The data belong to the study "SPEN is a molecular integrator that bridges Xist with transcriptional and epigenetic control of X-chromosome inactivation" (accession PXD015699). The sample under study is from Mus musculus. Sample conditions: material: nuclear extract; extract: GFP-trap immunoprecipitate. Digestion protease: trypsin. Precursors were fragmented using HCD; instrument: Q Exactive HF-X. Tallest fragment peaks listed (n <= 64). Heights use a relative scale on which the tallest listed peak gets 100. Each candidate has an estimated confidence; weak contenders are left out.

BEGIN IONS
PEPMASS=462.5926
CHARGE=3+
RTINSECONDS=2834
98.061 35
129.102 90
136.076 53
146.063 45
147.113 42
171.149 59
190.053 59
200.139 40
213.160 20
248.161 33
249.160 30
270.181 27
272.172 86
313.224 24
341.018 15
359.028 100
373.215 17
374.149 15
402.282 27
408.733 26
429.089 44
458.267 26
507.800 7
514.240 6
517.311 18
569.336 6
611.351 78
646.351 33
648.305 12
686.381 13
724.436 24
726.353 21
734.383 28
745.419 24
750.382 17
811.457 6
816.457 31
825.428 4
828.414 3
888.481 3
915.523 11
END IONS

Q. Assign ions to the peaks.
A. 147.113: y1, 402.282: y3, 517.311: y4, 646.351: y5, 745.419: y6, 373.215: y6++, 816.457: y7, 408.733: y7++, 915.523: y8, 458.267: y8++, 507.800: y9++, 129.102: y1-H2O, 270.181: int. VVA

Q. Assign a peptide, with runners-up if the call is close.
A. EELVVAVEDVRK
ID confidence: 99%